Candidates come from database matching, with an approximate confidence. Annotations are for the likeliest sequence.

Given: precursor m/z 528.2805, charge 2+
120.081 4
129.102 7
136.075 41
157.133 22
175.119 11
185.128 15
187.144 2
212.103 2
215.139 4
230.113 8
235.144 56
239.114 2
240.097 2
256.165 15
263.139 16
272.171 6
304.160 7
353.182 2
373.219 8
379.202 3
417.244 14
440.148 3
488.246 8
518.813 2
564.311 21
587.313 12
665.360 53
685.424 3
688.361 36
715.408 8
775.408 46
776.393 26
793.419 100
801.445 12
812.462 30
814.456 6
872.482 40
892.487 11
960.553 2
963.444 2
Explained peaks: y1+ at 175.119 | y2+ at 304.160 | y3+ at 417.244 | y4+ at 564.311 | y5+ at 665.360 | y6+ at 793.419 | y7+ at 892.487 | b2+ at 263.139 | y6-H2O+ at 775.408 | y6-NH3+ at 776.393 | a2+ at 235.144 | internal-QT-H2O at 212.103 | internal-QT at 230.113 | imm(F) at 120.081 | imm(Y) at 136.075
Peptide: YVQTFLER
Chance of being right: 99%
Mods: none; Elemental formula: C49H74N12O14; Precursor error: +1.6 ppm; Explained intensity: 62%; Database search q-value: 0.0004; Measured neutral mass: 1054.546 Da; Stretches of unproven order: none

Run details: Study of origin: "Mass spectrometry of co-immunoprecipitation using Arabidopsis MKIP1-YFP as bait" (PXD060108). Sample species: Arabidopsis thaliana. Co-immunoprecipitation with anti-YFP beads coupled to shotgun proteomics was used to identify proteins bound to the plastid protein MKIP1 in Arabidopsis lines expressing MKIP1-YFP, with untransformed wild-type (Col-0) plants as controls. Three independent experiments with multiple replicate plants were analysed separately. Recorded for this sample: strain: Col-0; extract: anti-YFP co-immunoprecipitate. The digestion used trypsin. Data were collected on Q Exactive. Fragment peaks have been charge-reduced to 1+ wherever their charge could be determined.